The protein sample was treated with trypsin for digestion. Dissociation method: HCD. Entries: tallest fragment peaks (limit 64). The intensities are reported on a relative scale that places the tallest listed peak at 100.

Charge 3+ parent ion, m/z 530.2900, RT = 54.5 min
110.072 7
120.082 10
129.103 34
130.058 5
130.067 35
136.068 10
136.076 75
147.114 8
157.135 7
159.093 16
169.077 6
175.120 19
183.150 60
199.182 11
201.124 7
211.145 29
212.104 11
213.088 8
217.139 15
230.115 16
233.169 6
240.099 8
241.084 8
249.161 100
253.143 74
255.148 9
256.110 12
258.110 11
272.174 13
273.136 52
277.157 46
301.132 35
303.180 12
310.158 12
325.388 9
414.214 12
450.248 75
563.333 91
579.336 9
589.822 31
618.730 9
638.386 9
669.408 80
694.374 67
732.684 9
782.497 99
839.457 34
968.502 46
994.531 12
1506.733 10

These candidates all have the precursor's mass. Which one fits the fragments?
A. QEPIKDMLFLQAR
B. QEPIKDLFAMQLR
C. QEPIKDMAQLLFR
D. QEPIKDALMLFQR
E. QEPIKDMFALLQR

D, peptide QEPIKDALMLFQR. b and y ion matches: 2 for A, 2 for B, 2 for C, 6 for D and 3 for E.

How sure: near certain
Ion assignments: 120.082 = imm F; 175.120 = y1; 230.115 = a2; 240.099 = b2-18; 241.084 = b2-17; 258.110 = b2; 303.180 = y2; 450.248 = y3; 563.333 = y4; 638.386 = int(PIKDAL); 694.374 = y5